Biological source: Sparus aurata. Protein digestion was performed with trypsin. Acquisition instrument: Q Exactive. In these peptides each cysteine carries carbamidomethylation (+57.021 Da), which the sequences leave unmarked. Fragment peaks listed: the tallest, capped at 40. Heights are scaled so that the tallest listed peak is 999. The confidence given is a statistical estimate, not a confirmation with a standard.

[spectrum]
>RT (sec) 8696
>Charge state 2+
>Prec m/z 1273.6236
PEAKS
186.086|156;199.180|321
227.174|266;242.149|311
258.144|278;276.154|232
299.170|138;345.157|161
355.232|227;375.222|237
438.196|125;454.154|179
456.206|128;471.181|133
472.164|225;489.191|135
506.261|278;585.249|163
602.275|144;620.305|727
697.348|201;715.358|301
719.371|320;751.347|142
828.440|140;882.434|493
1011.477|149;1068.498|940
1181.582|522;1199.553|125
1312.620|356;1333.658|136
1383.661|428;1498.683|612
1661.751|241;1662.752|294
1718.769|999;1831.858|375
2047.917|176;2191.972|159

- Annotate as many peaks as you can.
  y2 +EK 276.154; y3 +V 375.222; y4 +M 506.261; y5 +N 620.305; y6 +V 719.371; y7 +Y 882.434; y8 +E 1011.477; y9 +G 1068.498; y10 +L 1181.582; y11 +M 1312.620; y12 +A 1383.661; y13 +D 1498.683; y14 +Y 1661.751; y15 +G 1718.769; y16 +L 1831.858; y18 +SE 2047.917; y20 +GS 2191.972; b2 +IL 227.174; b3 +Q 355.232; b7 715.358; b8 +L 828.440; y2-H2O 258.144; b7-H2O 697.348; a2 199.180; int QG 186.086; int LQ 242.149; int LQG 299.170; int VNM 345.157; y14 iso1 1662.752

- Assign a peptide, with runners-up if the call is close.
  ILQGSSELGYDAMLGEYVNMVEK (90%)

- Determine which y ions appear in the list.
  y2, y3, y4, y5, y6, y7, y8, y9, y10, y11, y12, y13, y14, y15, y16, y18 and y20.

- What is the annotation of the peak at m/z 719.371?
  m/z 719.371 corresponds to y6, i.e. the last 6 residues (VNMVEK), charge 1+.

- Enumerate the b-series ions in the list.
  b2, b3, b7 and b8.

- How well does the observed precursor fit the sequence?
  Error in ppm: +9.7 (calculated m/z 1273.6113).